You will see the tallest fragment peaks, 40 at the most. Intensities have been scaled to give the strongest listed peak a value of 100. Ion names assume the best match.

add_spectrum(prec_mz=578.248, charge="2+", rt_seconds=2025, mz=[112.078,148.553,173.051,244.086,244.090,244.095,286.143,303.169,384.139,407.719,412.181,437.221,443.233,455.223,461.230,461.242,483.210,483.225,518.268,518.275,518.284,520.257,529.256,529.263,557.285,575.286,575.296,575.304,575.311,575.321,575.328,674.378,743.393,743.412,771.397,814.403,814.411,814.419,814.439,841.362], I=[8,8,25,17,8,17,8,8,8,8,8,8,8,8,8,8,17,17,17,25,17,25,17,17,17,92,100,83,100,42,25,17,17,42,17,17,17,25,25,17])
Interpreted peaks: y5 at 461.24, y6 at 518.27, y7 at 575.29, y9 at 841.36, b3 at 244.10, y5-H2O at 443.23, y7-H2O at 557.29, y9-H3PO4 at 743.39, y9-H2O(2+) at 412.18, y10-H3PO4 at 814.42, y10-H3PO4(2+) at 407.72, y11-H2O(2+) at 483.21, b6-H3PO4 at 483.23, p-H3PO4(2+) at 529.26
Best match: DGAAS[Phospho]VGGSAGAR (high)
PTMs: phosphorylation on S5; Theoretical neutral mass: 1154.4717 Da; Share of listed intensity explained: 29%; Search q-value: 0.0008; Protein match: SART-1 family protein (CHLRE_03g156100v5, A0A2K3DW25); Position in protein: 534-546; Protein's organism: Chlamydomonas reinhardtii; Observed mass: 1154.481 Da; Order not fixed by the main ion series: D1-A3, S5-V6, S9-R13

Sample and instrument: Sample from Chlamydomonas reinhardtii. Digestion was done with trypsin. Acquisition instrument: TripleTOF 5600.